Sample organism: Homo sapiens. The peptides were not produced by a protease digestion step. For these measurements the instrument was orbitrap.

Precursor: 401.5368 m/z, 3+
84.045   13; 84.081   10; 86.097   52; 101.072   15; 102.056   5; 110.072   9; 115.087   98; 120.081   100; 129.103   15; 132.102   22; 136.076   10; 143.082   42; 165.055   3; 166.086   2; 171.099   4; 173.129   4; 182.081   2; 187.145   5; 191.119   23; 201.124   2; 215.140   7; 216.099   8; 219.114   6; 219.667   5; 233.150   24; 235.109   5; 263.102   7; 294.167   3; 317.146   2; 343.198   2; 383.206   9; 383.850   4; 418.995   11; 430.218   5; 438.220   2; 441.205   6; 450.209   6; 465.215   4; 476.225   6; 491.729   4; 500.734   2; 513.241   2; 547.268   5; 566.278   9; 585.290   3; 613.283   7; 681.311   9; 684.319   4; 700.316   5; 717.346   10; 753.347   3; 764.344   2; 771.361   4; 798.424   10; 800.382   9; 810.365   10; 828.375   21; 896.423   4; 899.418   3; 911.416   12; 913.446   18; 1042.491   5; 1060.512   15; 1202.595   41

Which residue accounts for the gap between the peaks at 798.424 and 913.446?
Spacing 115.022 -> aspartate (D), residue mass 115.027.

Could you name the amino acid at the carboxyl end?
Leucine or isoleucine, L/I.

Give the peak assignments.
132.10 is y1, 233.15 is y2, 585.29 is y5, 798.42 is y7, 913.45 is y8, 1060.51 is y9, 566.28 is y10^2, 143.08 is b2, 215.14 is y2-18, 343.20 is y3-18, 896.42 is y8-17, 1042.49 is y9-18, 115.09 is a2, 1202.60 is precursor, 191.12 is internal AF-28, 216.10 is internal SQ, 219.11 is internal AF, 235.11 is internal FD-28, 263.10 is internal FD, 294.17 is internal RH, 317.15 is internal SQT, 438.22 is internal GRHS, 476.23 is internal FDGR, 84.05 is imm Q-17, 86.10 is imm L/I, 101.07 is imm Q, 110.07 is imm H, 120.08 is imm F

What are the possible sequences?
- AAFDGRHSQTL, probability 99%

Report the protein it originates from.
Melanoma antigen preferentially expressed in tumors (PRAME, P78395), residues 59 to 69.

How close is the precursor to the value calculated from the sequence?
Taking 401.5353 as the calculated m/z, the error equals +3.8 ppm.

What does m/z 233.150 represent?
m/z 233.150 is labelled y2, which refers to the last 2 residues (TL), charge 1+.

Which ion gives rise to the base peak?
The peak at m/z 120.081 belongs to imm F, i.e. the immonium ion of phenylalanine.